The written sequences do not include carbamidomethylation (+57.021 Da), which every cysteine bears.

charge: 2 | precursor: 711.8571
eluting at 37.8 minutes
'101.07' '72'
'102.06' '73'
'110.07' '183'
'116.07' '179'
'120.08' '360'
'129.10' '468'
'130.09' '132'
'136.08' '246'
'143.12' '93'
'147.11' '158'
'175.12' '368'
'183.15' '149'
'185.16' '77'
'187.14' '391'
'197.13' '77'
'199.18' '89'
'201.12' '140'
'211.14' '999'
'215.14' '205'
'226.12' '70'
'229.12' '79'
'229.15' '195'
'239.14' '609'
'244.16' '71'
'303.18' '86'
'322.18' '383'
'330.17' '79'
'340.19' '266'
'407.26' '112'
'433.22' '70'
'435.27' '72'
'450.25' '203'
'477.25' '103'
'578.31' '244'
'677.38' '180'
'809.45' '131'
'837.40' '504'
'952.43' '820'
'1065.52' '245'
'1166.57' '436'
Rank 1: (+42.01)-TLTIDCVQFQR
P(correct): 0.99
Modified residues: acetylation on the N-terminus; Molecular formula: C61H99N17O20S; Monoisotopic mass: 1421.6973 Da; Matched intensity: 62%; Cleavages seen: 9 of 10; Source protein: Carnitine O-palmitoyltransferase 2, mitochondrial (CPT2, P23786); Position in protein: 440-450; Species: Homo sapiens; Neutral mass: 1421.700 Da; Residues the ladder does not order: T1-L2
Annotation: 101.07 Q immonium, 116.07 a1, 120.08 F immonium, 175.12 y1, 187.14 int LT-28, 197.13 int LT-18, 201.12 int ID-28, 215.14 int LT, 229.12 int ID, 229.15 a2, 239.14 b2-18, 303.18 y2, 330.17 int TID, 340.19 b3-18, 433.22 y3-17, 450.25 y3, 578.31 y4, 677.38 y5, 837.40 y6, 952.43 y7, 1065.52 y8, 1166.57 y9

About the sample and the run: The sample material stems from Homo sapiens. Experimental condition: material: ejaculated spermatozoa. Peptides were generated by digestion with trypsin. Fragmentation: HCD.